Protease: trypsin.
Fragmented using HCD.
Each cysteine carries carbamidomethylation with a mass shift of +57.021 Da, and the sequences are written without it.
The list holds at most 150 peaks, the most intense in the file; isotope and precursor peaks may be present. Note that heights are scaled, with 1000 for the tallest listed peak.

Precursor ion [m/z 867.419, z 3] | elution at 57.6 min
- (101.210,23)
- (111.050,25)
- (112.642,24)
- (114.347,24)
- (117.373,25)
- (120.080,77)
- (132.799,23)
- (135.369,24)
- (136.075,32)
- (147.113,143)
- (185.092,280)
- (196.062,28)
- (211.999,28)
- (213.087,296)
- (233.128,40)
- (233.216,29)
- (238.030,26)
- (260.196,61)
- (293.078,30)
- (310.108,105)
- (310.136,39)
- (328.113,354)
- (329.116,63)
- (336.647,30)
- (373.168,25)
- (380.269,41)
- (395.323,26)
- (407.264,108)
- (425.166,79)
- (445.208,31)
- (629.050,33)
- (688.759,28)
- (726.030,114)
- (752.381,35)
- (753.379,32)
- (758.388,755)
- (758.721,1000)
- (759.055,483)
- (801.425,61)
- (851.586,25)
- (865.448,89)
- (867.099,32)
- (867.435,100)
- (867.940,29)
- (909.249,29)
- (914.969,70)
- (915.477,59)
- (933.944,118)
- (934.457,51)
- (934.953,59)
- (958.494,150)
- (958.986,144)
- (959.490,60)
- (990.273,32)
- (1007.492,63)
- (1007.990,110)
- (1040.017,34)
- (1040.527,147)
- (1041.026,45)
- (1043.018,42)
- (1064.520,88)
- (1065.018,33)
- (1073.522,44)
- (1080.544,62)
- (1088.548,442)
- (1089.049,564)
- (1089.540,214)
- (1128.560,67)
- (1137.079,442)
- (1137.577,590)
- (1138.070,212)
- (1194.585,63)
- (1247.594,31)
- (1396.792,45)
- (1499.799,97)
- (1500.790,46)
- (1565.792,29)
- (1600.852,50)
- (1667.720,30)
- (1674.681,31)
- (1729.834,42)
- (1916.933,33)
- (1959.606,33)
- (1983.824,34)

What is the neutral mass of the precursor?
2599.235 Da, found by subtracting 1.00728 from the m/z and multiplying the difference by 3.

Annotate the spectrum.
147.113  y_1 +K
260.196  y_2 +L
407.264  y_3 +F
1499.799  y_12
1600.852  y_13 +T
865.448  y_14^2+ +E
914.969  y_15^2+ +V
958.494  y_16^2+ +S
1040.017  y_17^2+ +Y
1088.548  y_18^2+ +P
1137.079  y_19^2+ +P
758.388  y_19^3+
1194.585  y_20^2+ +D
213.087  b_2 +DP
328.113  b_3 +D
425.166  b_4 +P
1128.560  y_19-17^2+
185.092  a_2
445.208  internal PPYS
120.080  immonium F
136.075  immonium Y
329.116  b_3 M+1
758.721  y_19^3+ M+1
759.055  y_19^3+ M+2
915.477  y_15^2+ M+1
1089.049  y_18^2+ M+1
1137.577  y_19^2+ M+1
1138.070  y_19^2+ M+2
1500.790  y_12 M+1

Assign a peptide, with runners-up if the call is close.
DPDPPYSVETPYGYRLDLDFLK
How sure: 99%
Could also be: none found